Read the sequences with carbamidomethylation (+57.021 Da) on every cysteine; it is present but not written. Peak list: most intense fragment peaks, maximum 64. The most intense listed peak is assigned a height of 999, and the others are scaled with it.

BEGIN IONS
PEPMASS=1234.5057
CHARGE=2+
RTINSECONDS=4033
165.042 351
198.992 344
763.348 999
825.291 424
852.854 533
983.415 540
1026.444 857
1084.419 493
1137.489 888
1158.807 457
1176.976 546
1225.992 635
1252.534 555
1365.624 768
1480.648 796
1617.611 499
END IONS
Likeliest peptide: DWDSPYSHDLDTSADSVGNACR
ID confidence: 0.90
Modified residues: only the fixed ones
Elemental formula: C101H146N30O41S
Theoretical neutral mass: 2466.9982 Da
Precursor error: -0.6 ppm
Bonds covered: 8 of 21
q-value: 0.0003
Protein: 5'-3' exonuclease PLD3 (PLD3, Q8IV08)
Position in protein: 467-488
Organism: Homo sapiens
Interpreted peaks:
| m/z | ion |
|---|---|
| 763.348 | y7 |
| 1137.489 | y11 |
| 1252.534 | y12 |
| 1365.624 | y13 |
| 1480.648 | y14 |
| 852.854 | y16²⁺ |
| 1026.444 | y19²⁺ |
| 1176.976 | y21²⁺ |
| 1225.992 | precursor-NH3²⁺ |

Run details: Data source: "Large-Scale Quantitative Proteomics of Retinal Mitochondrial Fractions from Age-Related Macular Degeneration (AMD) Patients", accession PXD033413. The material is from Homo sapiens. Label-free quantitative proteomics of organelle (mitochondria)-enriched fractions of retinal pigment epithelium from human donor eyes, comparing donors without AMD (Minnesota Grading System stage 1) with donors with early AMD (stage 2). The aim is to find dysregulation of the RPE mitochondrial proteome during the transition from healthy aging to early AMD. The sample: material: retinal pigment epithelium, organelle-enriched fraction; clinical group: early AMD (Minnesota Grading System stage 2). Proteins were cut into peptides with trypsin. For these measurements the instrument was Orbitrap Fusion Lumos.